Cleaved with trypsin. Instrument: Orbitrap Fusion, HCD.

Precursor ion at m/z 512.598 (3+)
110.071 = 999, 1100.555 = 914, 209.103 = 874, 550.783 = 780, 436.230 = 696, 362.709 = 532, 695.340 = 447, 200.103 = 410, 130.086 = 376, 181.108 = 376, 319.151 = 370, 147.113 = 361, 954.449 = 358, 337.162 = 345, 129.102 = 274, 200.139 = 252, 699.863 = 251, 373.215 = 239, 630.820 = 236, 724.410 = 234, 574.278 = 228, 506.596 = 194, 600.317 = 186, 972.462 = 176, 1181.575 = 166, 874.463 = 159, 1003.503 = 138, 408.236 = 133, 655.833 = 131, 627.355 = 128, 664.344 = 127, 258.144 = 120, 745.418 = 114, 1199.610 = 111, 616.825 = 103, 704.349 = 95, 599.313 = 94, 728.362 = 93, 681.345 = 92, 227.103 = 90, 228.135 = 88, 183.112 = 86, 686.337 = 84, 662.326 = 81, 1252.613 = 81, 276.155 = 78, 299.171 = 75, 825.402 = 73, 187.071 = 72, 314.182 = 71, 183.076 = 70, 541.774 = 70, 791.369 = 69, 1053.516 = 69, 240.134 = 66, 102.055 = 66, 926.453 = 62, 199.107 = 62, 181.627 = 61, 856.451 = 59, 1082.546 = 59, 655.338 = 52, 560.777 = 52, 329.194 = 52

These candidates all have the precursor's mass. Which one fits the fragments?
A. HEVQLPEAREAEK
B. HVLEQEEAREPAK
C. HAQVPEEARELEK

Choose C, HAQVPEEARELEK. Looking at matched b and y ions, we get 5 for A, 4 for B and 19 for C.

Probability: 0.99
Peaks accounted for:
- 102.055: Imm-E
- 110.071: Imm-H
- 129.102: y(1)-H2O
- 130.086: y(1)-NH3
- 147.113: y(1)
- 181.108: a(2)
- 199.107: PE-CO internal
- 200.103: AQ internal
- 200.139: QV-CO internal
- 209.103: b(2)
- 227.103: PE internal
- 228.135: QV internal
- 258.144: y(2)-H2O
- 276.155: y(2)
- 299.171: AQV internal
- 319.151: b(3)-H2O
- 337.162: b(3)
- 373.215: y(6)++
- 408.236: a(4)
- 436.230: b(4)
- 506.596: precursor-H2O+++
- 541.774: y(9)-H2O++
- 550.783: y(9)++
- 574.278: b(10)++
- 600.317: y(10)++
- 630.820: b(11)++
- 655.338: y(11)-H2O++
- 655.833: y(11)-NH3++
- 662.326: b(6)
- 664.344: y(11)++
- 686.337: b(12)-H2O++
- 695.340: b(12)++
- 699.863: y(12)++
- 745.418: y(6)
- 791.369: b(7)
- 856.451: y(7)-H2O
- 874.463: y(7)
- 1003.503: y(8)
- 1082.546: y(9)-H2O
- 1100.555: y(9)